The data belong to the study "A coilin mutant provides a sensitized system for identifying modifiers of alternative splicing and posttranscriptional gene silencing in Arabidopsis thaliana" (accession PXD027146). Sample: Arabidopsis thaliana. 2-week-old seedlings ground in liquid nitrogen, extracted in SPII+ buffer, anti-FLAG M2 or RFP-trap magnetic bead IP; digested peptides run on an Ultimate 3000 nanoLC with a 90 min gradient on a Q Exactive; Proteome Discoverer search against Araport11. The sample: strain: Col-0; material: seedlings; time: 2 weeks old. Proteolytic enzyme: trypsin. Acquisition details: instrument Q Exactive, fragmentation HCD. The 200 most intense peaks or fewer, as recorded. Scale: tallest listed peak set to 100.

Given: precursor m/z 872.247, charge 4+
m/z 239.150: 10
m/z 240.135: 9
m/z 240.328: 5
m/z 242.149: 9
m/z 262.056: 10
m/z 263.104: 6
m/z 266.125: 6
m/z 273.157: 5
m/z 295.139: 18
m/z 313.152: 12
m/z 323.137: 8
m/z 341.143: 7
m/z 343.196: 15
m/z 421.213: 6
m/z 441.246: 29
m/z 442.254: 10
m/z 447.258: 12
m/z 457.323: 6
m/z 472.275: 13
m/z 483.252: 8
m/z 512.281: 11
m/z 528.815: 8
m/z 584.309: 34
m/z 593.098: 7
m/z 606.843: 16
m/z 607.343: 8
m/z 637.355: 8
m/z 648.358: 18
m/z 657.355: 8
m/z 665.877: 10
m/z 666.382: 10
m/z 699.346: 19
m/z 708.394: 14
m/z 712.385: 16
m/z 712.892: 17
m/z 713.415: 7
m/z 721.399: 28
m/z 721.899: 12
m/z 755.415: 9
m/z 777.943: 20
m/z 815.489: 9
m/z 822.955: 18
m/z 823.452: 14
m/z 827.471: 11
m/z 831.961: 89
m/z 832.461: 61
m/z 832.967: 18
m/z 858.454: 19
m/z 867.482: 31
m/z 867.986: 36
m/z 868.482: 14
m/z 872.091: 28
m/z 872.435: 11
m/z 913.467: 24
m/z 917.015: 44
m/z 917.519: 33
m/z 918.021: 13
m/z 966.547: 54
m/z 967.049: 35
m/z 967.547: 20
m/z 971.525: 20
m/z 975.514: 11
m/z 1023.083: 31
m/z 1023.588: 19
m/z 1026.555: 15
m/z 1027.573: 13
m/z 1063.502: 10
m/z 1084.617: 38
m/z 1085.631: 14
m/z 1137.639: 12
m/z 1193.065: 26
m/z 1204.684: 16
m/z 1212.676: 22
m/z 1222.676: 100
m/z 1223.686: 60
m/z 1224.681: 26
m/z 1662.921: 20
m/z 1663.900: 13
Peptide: TKLEKEELLQTQLVVAPSQKPVITIDHQATK
Confidence: confident, 99%
Mods: none
Bond coverage: 17 of 30
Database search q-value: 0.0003
Source protein: Coilin (COIL, Q8RWK8)
Protein positions: 275-305
Taxon: Arabidopsis thaliana
Observed mass: 3484.959 Da
Order taken from the database: T1-E4, K5-E7, P17-K20, P21-V22, T24-I25, Q28-K31
Peak labels: internal-LQ at 242.15 | internal-HQ at 266.13 | internal-PSQ-H2O at 295.14 | internal-PSQ at 313.15 | internal-LQT at 343.20 | b7-NH3++ at 421.21 | internal-PSQK at 441.25 | y4 at 447.26 | b4 at 472.28 | y5 at 584.31 | b10++ at 606.84 | b10++ isotope at 607.34 | b11-H2O++ at 648.36 | b11++ at 657.36 | y6 at 699.35 | b6-NH3 at 712.39 | b12-NH3++ at 712.89 | b12++ at 721.40 | b12++ isotope at 721.90 | b13++ at 777.94 | y15-H2O++ at 822.96 | y15-H2O++ isotope at 823.45 | b14++ at 827.47 | y15++ at 831.96 | y15++ isotope at 832.46 | y15++ 2nd isotope at 832.97 | b7 at 858.45 | y16++ at 867.48 | precursor-NH3++++ at 867.99 | y8 at 913.47 | y17++ at 917.02 | y17++ isotope at 917.52 | y17++ 2nd isotope at 918.02 | y18++ at 966.55 | y18++ isotope at 967.05 | y18++ 2nd isotope at 967.55 | b8 at 971.53 | y19++ at 1023.08 | y19++ isotope at 1023.59 | y9 at 1026.56 | b9 at 1084.62 | y21++ at 1137.64 | y11-H2O at 1204.68 | b10 at 1212.68 | y11 at 1222.68 | y11 isotope at 1223.69 | y11 2nd isotope at 1224.68 | y15 at 1662.92